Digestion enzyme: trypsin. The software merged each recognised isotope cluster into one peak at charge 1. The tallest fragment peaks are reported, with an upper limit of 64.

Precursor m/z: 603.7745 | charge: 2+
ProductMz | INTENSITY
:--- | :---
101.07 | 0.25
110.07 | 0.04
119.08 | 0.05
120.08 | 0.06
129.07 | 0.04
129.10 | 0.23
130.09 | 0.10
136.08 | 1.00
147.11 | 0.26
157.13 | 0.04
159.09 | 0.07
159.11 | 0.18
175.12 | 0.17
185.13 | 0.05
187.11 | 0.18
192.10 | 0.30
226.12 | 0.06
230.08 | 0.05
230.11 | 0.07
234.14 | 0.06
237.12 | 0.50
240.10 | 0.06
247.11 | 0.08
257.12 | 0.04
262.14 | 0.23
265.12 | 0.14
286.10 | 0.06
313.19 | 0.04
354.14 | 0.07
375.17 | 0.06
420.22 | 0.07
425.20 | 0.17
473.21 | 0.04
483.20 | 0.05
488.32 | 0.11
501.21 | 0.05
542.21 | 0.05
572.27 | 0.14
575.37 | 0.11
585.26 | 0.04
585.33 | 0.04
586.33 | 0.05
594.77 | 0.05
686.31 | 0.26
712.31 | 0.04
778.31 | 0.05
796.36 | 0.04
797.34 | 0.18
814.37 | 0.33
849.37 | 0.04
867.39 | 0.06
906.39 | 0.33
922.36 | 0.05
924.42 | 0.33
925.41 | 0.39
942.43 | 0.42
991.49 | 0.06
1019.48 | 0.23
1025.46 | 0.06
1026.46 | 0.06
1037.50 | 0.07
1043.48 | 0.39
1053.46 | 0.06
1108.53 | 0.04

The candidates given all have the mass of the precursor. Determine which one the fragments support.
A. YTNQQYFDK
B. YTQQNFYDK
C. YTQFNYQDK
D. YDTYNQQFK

Select B (YTQQNFYDK). Count the b and y ions that match: 6 for A, 9 for B, 6 for C and 2 for D.

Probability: 99%
Peak identities: 136.08 [imm. Y], 237.12 [a2], 942.43 [y7], 1043.48 [y8], 925.41 [y7-NH3], 924.42 [y7-H2O], 814.37 [y6], 147.11 [y1], 686.31 [y5], 101.07 [imm. Q], 262.14 [y2], 129.10 [y1-H2O], 797.34 [y6-NH3], 425.20 [y3], 572.27 [y4], 265.12 [b2], 130.09 [y1-NH3], 247.11 [b2-H2O], 230.11 [internal TQ], 120.08 [imm. F], 1026.46 [y8-NH3], 1025.46 [y8-H2O], 375.17 [b3-H2O], 594.77 [precursor-H2O 2+], 796.36 [y6-H2O], 257.12 [internal QQ]